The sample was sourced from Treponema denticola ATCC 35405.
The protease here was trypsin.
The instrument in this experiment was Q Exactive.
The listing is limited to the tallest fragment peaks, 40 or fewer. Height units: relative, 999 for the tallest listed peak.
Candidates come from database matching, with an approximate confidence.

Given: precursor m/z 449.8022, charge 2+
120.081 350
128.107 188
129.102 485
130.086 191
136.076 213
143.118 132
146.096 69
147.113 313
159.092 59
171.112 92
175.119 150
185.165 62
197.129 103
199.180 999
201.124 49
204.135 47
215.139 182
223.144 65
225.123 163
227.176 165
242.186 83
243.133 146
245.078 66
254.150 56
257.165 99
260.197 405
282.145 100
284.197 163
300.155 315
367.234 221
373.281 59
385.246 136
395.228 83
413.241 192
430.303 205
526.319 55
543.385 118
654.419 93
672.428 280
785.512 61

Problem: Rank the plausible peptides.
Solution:
1) LIEIGILK | high, 99%

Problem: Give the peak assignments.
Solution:
mz,ion
147.113,y1
260.197,y2
373.281,y3
430.303,y4
543.385,y5
672.428,y6
785.512,y7
227.176,b2
526.319,b5
129.102,y1-18
130.086,y1-17
242.186,y2-18
654.419,y6-18
199.180,a2
143.118,internal IG-28
171.112,internal IG
215.139,internal IE-28
225.123,internal IE-18
243.133,internal IE
282.145,internal EIG-18
284.197,internal IGI
300.155,internal EIG
413.241,internal IEIG

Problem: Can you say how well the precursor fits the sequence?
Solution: m/z calculated: 449.8022. Resulting error: -0.1 ppm.

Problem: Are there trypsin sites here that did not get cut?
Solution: No site was missed.

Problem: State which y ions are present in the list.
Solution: y1, y2, y3, y4, y5, y6 and y7.

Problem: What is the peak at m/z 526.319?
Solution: m/z 526.319 is identified as b5, representing the first 5 residues (LIEIG), charge 1+.